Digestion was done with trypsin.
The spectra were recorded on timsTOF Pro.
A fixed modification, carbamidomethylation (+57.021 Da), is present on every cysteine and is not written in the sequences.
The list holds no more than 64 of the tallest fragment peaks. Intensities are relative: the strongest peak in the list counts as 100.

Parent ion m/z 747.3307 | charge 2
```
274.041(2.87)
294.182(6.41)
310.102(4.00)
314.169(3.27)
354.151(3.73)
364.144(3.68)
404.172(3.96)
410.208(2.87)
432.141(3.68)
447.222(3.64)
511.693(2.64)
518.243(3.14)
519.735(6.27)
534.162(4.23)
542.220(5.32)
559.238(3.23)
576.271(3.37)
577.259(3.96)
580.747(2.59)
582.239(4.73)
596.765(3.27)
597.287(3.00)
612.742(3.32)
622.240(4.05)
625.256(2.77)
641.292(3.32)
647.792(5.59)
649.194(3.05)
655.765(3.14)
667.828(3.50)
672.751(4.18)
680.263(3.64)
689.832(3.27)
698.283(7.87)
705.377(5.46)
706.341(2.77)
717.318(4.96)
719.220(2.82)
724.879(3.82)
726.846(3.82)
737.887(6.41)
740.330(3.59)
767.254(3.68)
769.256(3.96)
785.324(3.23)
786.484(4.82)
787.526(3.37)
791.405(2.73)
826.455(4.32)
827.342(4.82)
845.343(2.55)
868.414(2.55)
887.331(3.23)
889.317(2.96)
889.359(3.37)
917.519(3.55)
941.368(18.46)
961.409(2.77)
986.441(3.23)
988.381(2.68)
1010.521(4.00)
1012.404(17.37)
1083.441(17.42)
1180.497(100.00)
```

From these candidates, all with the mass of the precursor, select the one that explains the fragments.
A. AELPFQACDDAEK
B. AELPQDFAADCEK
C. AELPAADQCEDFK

Selected: C, AELPAADQCEDFK.

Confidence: very strong, 99%
Peak annotations:
| m/z | ion |
|---|---|
| 294.182 | y2 |
| 314.169 | b3 |
| 542.220 | y9^2 |
| 582.239 | y10-NH3^2 |
| 680.263 | y5-H2O |
| 698.283 | y5 |
| 941.368 | y7 |
| 1012.404 | y8 |
| 1083.441 | y9 |
| 1180.497 | y10 |